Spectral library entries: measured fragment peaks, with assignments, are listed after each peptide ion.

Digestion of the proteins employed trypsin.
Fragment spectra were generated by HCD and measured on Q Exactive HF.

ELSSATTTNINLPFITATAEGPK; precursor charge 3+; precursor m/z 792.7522
102.055/112 <a1>
104.053/291
115.087/51
120.081/619 <F immonium>
129.103/156 <y1-H2O>
130.087/144 <y1-NH3>
136.076/430
147.113/193 <y1>
183.149/48 <int(LP-CO)>
186.087/60
197.129/135
200.140/129 <int(NI-CO)>
201.124/288 <int(LS)>
211.144/55 <int(LP)>
215.139/356 <a2>
216.098/148 <int(TN)>
217.134/502 <int(PF-CO)>
225.123/52 <b2-H2O>
226.118/195
228.134/164 <int(NI)>
229.118/425
233.129/258
243.134/166 <b2>
245.129/647 <int(PF)>
247.075/48
249.160/157
261.124/125
301.186/300 <y3>
302.662/393
302.684/192
310.176/106
312.156/137 <b3-H2O>
340.162/52
358.213/115 <int(LPF)>
363.166/57
381.177/48
381.213/57
389.214/52
430.230/134 <y4>
470.225/48 <b5-H2O>
475.187/110
489.236/121
495.258/54
501.266/127 <y5>
566.299/136
583.250/180
593.295/62
602.316/348 <y6>
654.306/46
667.305/104
673.352/260 <y7>
773.370/47 <b8-H2O>
774.400/606 <y8>
811.376/105
887.398/47
887.488/330 <y9>
897.396/206
912.421/106
1010.477/160
1034.554/208 <y10>
1059.492/103
1060.492/132
1131.606/999 <y11>
1224.580/52
How sure: 0.99